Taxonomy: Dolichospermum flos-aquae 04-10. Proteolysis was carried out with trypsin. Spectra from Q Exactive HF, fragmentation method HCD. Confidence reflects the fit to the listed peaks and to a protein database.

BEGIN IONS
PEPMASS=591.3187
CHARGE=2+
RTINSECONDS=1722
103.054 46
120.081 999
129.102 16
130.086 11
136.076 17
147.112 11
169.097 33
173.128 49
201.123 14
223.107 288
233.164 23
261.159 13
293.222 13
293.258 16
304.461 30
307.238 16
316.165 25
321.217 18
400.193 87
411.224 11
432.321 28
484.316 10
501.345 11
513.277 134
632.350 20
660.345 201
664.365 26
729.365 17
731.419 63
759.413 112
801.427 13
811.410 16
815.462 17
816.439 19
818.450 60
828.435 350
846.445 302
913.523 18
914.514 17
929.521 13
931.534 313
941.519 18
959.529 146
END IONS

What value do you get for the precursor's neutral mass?
Neutral mass = 2 × (m/z − 1.00728) = 1180.623 Da.

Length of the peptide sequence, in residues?
Peptide length = 10 residues.

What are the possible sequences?
RQDLFVSIFG
Confidence: 99%

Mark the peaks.
Imm-F 120.08, internal SI-CO 173.13, internal SI 201.12, y(2) 223.11, internal LF-CO 233.16, internal LF 261.16, b(3) 400.19, b(4) 513.28, a(5) 632.35, b(5) 660.35, a(6) 731.42, b(6) 759.41, a(7) 818.45, b(7)-H2O 828.44, b(7) 846.45, a(8) 931.53, b(8)-H2O 941.52, b(8) 959.53